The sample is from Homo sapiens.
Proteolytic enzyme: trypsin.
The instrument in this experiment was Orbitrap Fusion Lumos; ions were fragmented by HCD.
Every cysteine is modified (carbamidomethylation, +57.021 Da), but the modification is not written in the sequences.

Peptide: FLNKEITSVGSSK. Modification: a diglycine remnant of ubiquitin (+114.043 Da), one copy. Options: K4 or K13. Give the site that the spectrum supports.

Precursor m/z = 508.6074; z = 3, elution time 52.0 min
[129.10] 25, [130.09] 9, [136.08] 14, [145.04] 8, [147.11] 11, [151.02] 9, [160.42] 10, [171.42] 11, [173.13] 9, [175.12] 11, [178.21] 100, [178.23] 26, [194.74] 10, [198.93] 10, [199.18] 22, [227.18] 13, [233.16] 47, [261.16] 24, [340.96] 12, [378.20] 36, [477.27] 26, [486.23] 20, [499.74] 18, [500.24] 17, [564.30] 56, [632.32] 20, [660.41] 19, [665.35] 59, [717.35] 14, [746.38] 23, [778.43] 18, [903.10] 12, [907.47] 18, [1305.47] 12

For y4 at 378.20, y6 at 564.30 and y7 at 665.35, K4 gives a match and placement on K13 gives none. K4 is the modified position, so the peptide reads FLNK(gg)EITSVGSSK.

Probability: 99%
Labelled peaks: 129.10: y1-H2O, 130.09: y1-NH3, 147.11: y1, 233.16: a2, 261.16: b2, 378.20: y4, 477.27: y5, 564.30: y6, 665.35: y7, 746.38: b5, 778.43: y8, 907.47: y9